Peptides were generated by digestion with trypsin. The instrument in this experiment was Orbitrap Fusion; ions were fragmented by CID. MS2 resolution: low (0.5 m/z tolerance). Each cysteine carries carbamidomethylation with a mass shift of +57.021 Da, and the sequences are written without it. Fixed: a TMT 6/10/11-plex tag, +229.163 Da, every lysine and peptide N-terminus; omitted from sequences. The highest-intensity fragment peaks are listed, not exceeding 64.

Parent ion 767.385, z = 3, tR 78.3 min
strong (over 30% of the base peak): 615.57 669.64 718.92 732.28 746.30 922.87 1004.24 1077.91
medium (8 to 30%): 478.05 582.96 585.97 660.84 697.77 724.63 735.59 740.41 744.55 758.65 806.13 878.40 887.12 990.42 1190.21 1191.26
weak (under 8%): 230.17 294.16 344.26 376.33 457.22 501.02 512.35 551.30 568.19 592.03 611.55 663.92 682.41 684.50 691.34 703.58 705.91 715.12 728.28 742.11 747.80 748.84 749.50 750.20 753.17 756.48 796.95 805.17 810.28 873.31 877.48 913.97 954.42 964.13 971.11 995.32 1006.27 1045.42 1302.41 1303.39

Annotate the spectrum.
294.16 -> y2 +M(ox)Q, 457.22 -> y3 +Y, 691.34 -> y5 +YA, 954.42 -> b4, 478.05 -> b4²⁺, 582.96 -> b6²⁺ +PL, 611.55 -> b7²⁺ +G, 887.12 -> b11²⁺, 922.87 -> b12²⁺ +A, 615.57 -> b12³⁺, 1004.24 -> b13²⁺ +Y, 1077.91 -> b14²⁺ +M(ox), 718.92 -> b14³⁺, 878.40 -> b11-H2O²⁺ or b11-NH3²⁺

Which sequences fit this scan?
ETHKPLGDWSYAYM(ox)Q (99%)

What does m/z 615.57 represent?
Ion: b12³⁺. m/z: 615.57. Corresponds to the first 12 residues (ETHKPLGDWSYA), charge 3+.

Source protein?
Delta-1-pyrroline-5-carboxylate dehydrogenase, mitochondrial (ALDH4A1, P30038), residues 549 to 563.

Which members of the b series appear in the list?
b4, b6, b7, b11, b12, b13 and b14.